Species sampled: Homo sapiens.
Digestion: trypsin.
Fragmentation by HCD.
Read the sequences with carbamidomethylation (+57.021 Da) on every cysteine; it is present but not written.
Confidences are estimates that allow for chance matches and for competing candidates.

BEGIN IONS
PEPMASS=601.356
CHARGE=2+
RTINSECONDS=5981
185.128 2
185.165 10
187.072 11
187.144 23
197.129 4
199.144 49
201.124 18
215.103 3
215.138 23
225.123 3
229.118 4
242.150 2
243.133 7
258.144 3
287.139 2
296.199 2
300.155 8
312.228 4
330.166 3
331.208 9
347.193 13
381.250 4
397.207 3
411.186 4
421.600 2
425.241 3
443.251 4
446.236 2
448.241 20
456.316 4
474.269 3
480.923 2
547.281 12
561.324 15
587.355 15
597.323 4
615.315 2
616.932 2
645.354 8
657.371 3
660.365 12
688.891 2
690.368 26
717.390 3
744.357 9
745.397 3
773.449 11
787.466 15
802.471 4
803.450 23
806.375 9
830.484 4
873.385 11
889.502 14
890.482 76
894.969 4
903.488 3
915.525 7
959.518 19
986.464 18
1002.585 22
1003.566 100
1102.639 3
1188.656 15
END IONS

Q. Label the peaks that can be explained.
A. y3 347.193, y4 448.241, y5 561.324, y6 690.368, y7 803.450, y8 890.482, y9 1003.566, y10 1102.639, b2 199.144, b3 312.228, y2-18 258.144, y3-17 330.166, b4-18 381.250, int(LT-28) 187.144, int(LT-18) 197.129, int(IS) 201.124, int(LT) 215.138, int(LQ(deam)) 243.133, int(ISLQ(deam)) 443.251

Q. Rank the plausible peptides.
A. VVISLQ(deam)LTAEK - 99%

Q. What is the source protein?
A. Peroxiredoxin-6 (PRDX6, P30041), residues 163 to 173.

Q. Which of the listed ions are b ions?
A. b2 and b3.

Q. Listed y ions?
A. y3, y4, y5, y6, y7, y8, y9 and y10.